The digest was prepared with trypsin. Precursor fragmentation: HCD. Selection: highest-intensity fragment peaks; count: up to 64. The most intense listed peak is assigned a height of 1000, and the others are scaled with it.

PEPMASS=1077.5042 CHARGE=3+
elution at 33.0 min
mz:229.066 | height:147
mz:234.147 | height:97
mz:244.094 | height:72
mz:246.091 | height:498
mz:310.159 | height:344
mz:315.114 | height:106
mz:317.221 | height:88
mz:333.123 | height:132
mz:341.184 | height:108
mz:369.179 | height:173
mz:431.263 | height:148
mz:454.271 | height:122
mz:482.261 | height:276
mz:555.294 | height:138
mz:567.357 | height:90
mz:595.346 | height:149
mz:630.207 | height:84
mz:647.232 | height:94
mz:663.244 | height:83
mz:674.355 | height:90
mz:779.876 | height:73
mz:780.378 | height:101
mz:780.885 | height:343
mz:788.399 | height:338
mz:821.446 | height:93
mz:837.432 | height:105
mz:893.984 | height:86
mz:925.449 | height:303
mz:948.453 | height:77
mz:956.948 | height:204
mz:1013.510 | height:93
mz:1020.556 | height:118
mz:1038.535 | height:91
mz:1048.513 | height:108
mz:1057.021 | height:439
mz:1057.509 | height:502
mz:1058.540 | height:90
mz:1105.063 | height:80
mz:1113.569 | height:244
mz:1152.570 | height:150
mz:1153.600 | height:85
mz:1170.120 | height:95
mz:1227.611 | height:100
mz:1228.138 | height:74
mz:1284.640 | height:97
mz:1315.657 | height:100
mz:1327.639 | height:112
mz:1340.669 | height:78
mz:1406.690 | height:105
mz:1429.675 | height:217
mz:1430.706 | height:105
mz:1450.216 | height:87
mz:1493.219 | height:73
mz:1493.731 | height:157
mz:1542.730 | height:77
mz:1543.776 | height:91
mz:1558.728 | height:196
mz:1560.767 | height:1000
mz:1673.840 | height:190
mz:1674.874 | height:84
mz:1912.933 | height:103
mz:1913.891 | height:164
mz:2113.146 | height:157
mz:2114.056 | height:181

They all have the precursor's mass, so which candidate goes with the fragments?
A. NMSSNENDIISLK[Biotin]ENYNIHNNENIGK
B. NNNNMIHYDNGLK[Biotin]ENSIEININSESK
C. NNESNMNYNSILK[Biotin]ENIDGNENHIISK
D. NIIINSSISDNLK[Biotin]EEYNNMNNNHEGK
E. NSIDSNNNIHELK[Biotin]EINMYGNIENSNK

Choose A, NMSSNENDIISLK[Biotin]ENYNIHNNENIGK. Matched b and y ions stand at 22 for A, 3 for B, 2 for C, 1 for D and 1 for E.

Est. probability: 0.90
Assigned peaks: 317.221 is y3 | 431.263 is y4 | 674.355 is y6 | 788.399 is y7 | 925.449 is y8 | 1038.535 is y9 | 1152.570 is y10 | 1315.657 is y11 | 1429.675 is y12 | 1558.728 is y13 | 779.876 is y13(2+) | 1912.933 is y14 | 956.948 is y14(2+) | 1013.510 is y15(2+) | 1057.021 is y16(2+) | 1113.569 is y17(2+) | 1170.120 is y18(2+) | 1227.611 is y19(2+) | 1284.640 is y20(2+) | 1493.219 is y24(2+) | 246.091 is b2 | 333.123 is b3 | 663.244 is b6 | 1542.730 is b25(2+) | 948.453 is y14-NH3(2+) | 1048.513 is y16-NH3(2+) | 1105.063 is y17-NH3(2+) | 1340.669 is y21-NH3(2+) | 229.066 is b2-NH3 | 315.114 is b3-H2O | 244.094 is int NE | 780.378 is y13(2+)+i | 1493.731 is y24(2+)+i